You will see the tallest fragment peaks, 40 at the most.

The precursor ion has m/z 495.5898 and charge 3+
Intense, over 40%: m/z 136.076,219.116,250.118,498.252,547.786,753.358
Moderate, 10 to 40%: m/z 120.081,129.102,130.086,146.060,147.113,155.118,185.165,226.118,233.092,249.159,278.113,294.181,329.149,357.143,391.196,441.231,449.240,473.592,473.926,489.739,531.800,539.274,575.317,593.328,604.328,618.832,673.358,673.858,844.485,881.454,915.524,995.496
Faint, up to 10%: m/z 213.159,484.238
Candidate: NYIVNKC[Carbamidomethyl]GLEFK
Assignment confidence: high, 99%
Also possible: none
PTMs: carbamidomethylation on C7 | Molecular formula: C67H105N17O19S | Theoretical neutral mass: 1483.7493 Da | Bonds covered: 8 of 11 | Neutral mass: 1483.748 Da | Order not shown by the fragments: N1-Y2, G8-E10
Labelled peaks:
120.08: Imm-F
129.10: y1-H2O
130.09: y1-NH3
136.08: Imm-Y
147.11: y1
185.17: int. IV-CO
213.16: int. IV
250.12: a2
278.11: b2
294.18: y2
391.20: b3
441.23: y7++
489.74: y8-NH3++
498.25: y8++
539.27: y9-NH3++
547.79: y9++
575.32: y5-H2O
593.33: y5
604.33: y10++
753.36: y6
881.45: y7
995.50: y8

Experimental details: The sample: run type: standard. The fragments were produced by HCD. Origin: chemical peptide synthesis.